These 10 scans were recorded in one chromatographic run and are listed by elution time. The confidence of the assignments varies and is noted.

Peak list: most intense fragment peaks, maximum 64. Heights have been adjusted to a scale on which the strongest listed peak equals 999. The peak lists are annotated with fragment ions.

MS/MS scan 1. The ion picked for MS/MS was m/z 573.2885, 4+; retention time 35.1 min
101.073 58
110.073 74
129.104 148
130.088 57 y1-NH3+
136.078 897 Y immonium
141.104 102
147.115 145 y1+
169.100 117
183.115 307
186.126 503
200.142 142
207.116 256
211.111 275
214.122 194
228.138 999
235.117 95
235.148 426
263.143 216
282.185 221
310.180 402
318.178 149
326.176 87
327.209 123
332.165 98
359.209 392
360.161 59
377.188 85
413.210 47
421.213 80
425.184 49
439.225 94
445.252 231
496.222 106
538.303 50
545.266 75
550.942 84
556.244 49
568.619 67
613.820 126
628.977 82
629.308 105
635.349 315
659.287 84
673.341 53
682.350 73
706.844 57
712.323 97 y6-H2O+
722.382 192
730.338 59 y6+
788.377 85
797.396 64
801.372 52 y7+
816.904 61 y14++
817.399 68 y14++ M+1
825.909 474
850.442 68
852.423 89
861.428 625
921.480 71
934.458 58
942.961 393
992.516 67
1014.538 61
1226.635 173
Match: GLQPFGGIRM(ox)SEQAAESYGFK selected as M+1
Posterior probability: 50%
Neutral mass: 2289.125 Da (M+1 peak)

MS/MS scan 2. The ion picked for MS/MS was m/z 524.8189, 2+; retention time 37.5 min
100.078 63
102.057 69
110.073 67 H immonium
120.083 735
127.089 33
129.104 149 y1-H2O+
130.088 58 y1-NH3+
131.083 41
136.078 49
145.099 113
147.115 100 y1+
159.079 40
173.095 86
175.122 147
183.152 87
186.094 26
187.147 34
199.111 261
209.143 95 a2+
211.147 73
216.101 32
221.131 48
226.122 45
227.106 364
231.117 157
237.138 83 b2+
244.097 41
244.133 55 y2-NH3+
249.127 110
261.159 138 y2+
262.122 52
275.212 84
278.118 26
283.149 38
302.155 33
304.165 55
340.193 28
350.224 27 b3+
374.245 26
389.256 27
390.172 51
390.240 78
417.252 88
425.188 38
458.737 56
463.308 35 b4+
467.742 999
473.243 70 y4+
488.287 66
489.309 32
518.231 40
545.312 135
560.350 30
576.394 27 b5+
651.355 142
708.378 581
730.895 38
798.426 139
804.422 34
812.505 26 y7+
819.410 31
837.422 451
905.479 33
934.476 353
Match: HVIILPN(deam)NK
Posterior probability: 80%
Neutral mass: 1047.623 Da

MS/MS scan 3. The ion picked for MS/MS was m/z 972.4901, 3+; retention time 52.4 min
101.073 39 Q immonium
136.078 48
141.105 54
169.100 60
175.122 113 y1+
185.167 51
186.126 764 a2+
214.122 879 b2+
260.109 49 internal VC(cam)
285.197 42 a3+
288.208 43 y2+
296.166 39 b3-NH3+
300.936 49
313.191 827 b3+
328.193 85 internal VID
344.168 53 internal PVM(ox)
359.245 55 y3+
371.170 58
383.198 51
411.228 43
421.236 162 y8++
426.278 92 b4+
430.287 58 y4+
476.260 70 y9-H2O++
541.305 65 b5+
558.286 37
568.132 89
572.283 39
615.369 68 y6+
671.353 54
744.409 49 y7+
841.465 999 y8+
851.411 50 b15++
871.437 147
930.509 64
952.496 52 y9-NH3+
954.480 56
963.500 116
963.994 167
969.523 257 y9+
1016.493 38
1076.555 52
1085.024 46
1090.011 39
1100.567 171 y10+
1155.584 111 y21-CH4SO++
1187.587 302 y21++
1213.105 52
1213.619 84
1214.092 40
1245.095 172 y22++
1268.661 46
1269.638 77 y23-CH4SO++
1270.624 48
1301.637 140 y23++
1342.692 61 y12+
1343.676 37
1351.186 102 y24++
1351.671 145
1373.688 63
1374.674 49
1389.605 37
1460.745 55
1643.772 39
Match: NVVIDPVM(ox)VC(cam)KGEDELMQPENAAAIR selected as M+1
Posterior probability: 95%
Molecular formula: C122H204N34O42S3
Share of listed intensity explained: 75%
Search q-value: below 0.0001
Neutral mass: 2914.448 Da (M+1 peak)

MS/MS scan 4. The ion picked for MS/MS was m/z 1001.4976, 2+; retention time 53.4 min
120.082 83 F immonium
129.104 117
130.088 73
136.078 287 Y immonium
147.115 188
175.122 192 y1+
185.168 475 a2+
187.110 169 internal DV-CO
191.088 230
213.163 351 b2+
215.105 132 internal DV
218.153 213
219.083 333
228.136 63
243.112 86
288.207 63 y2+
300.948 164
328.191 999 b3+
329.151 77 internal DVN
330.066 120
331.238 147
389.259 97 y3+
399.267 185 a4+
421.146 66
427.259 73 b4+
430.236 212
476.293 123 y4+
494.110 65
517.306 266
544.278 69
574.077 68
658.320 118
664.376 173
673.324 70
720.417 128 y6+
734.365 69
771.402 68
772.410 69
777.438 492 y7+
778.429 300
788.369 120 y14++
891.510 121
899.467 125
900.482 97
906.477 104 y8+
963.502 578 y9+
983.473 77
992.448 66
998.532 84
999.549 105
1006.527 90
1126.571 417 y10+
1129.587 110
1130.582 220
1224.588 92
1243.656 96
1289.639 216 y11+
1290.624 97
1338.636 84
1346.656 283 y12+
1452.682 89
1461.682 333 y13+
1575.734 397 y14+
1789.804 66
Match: VIDVNN(deam)GYYGEGPFSTIR
Posterior probability: 98%
Molecular formula: C90H132N22O30
Share of listed intensity explained: 56%
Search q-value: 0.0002
Neutral mass: 2000.981 Da

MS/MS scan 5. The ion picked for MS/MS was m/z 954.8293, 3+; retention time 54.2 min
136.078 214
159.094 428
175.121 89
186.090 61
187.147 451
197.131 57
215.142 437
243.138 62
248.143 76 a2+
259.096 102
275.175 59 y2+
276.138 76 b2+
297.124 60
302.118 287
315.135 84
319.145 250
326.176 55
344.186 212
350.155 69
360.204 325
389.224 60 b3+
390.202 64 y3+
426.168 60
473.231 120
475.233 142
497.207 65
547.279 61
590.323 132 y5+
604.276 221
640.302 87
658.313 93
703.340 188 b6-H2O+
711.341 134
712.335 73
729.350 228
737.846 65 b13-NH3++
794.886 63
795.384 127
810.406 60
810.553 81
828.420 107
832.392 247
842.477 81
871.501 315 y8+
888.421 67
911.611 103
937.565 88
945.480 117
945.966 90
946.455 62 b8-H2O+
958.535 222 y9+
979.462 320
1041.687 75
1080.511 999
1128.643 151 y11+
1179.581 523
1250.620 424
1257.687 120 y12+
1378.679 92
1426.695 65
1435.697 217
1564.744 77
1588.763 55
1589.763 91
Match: QFLGQM(ox)DKPDVDTIEGLSPAISIDQK selected as M+1
Posterior probability: 90%
Molecular formula: C124H201N31O44S
Share of listed intensity explained: 15%
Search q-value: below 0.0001
Neutral mass: 2861.466 Da (M+1 peak)

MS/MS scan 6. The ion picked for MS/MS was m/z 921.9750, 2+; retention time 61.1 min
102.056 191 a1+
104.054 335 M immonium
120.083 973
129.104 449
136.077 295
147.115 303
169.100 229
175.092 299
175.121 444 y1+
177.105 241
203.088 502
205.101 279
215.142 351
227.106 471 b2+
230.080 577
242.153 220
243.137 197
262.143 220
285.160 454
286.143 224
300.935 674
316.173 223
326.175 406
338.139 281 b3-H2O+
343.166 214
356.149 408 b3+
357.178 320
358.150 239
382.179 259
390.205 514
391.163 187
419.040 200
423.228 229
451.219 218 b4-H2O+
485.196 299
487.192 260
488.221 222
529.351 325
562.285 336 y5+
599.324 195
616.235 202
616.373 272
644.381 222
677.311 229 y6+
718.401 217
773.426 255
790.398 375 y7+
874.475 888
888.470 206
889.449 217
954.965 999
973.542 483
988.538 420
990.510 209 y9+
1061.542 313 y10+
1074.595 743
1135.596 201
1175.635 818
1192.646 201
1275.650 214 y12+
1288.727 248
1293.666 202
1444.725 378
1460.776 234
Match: EPEIVDVASLLN(deam)QMGAR
Posterior probability: 98%
Molecular formula: C78H131N21O28S
Share of listed intensity explained: 18%
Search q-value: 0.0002
Neutral mass: 1841.935 Da

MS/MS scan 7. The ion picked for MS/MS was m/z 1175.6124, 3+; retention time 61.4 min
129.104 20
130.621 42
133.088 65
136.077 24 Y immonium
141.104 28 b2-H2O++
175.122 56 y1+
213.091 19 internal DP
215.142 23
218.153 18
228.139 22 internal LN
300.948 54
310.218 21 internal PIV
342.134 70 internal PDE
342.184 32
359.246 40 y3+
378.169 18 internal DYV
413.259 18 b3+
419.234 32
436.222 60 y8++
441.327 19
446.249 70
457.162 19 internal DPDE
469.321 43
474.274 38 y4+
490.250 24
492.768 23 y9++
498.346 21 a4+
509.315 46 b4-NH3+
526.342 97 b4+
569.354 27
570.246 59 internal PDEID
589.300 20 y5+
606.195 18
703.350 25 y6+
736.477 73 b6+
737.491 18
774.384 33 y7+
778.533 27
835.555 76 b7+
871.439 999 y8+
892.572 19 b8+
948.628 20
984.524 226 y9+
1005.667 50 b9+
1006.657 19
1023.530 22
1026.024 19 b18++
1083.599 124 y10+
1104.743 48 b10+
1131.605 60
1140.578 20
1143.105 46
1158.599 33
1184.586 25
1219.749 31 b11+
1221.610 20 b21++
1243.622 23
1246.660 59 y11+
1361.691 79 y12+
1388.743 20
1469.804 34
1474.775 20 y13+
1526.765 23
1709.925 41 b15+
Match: K(cam)LNIPIVGIVDTNC(cam)DPDEIDYVIPANDDAIR
Posterior probability: 35%
Lower-ranked matches: (cam)-KLNIPIVGIVDTNC(cam)DPDEIDYVIPANDDAIR (35%)
Neutral mass: 3523.815 Da

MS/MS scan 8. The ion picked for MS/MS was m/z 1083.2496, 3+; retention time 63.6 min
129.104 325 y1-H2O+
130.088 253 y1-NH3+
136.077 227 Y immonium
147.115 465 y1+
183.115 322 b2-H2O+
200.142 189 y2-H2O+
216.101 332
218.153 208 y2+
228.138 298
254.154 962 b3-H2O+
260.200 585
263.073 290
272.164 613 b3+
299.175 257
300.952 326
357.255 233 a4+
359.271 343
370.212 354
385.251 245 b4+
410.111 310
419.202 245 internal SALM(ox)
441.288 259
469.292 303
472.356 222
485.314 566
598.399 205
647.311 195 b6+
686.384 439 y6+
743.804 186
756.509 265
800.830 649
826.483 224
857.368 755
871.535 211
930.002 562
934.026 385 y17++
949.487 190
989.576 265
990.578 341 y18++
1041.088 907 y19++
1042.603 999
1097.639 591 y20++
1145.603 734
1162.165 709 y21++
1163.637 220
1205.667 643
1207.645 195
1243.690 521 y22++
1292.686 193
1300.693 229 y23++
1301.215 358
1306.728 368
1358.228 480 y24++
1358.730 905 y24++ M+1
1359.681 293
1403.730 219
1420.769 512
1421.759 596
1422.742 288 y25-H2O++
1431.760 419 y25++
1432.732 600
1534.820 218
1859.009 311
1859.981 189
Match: LSALM(ox)DNYELTLTDALERPALTLPIEEAK selected as M+1
Posterior probability: 90%
Molecular formula: C143H236N34O49S
Share of listed intensity explained: 42%
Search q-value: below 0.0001
Neutral mass: 3246.727 Da (M+1 peak)

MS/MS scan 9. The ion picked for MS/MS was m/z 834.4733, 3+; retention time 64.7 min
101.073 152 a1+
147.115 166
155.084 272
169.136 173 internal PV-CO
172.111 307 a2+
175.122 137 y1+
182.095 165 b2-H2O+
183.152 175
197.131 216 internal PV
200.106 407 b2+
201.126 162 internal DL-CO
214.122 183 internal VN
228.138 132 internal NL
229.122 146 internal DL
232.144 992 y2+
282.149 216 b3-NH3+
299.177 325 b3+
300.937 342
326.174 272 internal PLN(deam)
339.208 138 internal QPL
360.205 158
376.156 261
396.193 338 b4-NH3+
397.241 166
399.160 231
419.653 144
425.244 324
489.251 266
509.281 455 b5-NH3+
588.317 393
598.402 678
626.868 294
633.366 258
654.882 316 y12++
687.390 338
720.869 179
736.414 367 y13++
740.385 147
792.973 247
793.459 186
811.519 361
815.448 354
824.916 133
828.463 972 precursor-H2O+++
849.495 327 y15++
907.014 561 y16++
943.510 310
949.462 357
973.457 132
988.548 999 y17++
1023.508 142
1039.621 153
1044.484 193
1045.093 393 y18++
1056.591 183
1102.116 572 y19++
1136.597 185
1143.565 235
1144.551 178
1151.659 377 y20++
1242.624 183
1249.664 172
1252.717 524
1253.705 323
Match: QAVNLYDLLYGTIRPVQPLN(deam)GR
Posterior probability: 85%
Molecular formula: C113H181N31O33
Share of listed intensity explained: 51%
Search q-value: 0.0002
Neutral mass: 2500.398 Da

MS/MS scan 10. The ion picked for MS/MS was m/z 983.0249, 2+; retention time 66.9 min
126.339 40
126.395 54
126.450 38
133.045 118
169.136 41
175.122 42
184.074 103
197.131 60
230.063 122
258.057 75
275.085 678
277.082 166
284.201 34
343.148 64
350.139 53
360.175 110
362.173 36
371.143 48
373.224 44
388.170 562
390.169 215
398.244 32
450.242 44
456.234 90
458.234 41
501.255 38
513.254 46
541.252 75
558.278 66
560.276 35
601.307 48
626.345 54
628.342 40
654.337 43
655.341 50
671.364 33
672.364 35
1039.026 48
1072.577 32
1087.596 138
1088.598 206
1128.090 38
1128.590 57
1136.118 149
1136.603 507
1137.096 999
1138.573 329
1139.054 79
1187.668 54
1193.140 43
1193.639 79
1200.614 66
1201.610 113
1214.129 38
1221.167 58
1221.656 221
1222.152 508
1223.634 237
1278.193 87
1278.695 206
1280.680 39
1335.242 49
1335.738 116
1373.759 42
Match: no confident match
Neutral mass: 1964.035 Da

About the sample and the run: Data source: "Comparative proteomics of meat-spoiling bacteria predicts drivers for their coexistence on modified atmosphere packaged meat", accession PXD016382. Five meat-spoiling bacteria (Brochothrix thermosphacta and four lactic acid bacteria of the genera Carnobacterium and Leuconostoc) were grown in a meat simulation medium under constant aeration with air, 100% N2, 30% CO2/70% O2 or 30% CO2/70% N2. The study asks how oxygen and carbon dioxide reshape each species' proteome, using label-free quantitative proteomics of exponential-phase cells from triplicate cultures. The sample: material: bacterial cells; medium: meat simulation medium; time: exponential growth phase. Proteolysis was carried out with trypsin. Spectra were acquired by HCD fragmentation; the instrument was Q Exactive HF-X.